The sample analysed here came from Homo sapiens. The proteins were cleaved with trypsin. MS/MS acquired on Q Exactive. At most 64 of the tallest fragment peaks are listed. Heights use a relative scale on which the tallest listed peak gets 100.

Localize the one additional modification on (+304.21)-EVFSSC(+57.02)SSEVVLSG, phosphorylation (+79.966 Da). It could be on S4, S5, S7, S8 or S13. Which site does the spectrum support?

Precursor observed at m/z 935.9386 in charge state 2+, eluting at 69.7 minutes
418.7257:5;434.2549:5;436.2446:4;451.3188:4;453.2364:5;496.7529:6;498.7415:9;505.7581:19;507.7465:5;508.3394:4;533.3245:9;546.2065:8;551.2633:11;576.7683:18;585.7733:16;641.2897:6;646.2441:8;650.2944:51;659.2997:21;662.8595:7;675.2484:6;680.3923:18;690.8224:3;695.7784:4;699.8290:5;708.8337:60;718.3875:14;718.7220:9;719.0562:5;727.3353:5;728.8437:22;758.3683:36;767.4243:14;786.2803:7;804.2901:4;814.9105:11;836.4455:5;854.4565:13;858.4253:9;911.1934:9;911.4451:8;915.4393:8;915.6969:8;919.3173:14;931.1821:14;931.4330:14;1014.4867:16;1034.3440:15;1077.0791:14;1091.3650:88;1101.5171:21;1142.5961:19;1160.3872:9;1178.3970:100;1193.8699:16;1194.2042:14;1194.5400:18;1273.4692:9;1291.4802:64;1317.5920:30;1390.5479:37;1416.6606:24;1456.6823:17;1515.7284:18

b9+ at 1317.5920, b10+ at 1416.6606 and b11+ at 1515.7284 can be matched with the modification on S13, but not with it on S8. There is a fit between b7+ at 1101.5171, b9+ at 1317.5920 and b10+ at 1416.6606 and S13, and none between b7+ at 1101.5171, b9+ at 1317.5920 and b10+ at 1416.6606 and S7. The fragment evidence, b7+ at 1101.5171, b9+ at 1317.5920 and b10+ at 1416.6606, agrees with S13 but not with S5. Result: site S13, (+304.21)-EVFSSC(+57.02)SSEVVLS(+79.97)G.

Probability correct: 0.90
Annotated peaks:
* 434.2549 = b1+
* 533.3245 = b2+
* 680.3923 = b3+
* 767.4243 = b4+
* 836.4455 = b5-H2O+
* 854.4565 = b5+
* 1014.4867 = b6+
* 1101.5171 = b7+
* 1317.5920 = b9+
* 1416.6606 = b10+
* 1515.7284 = b11+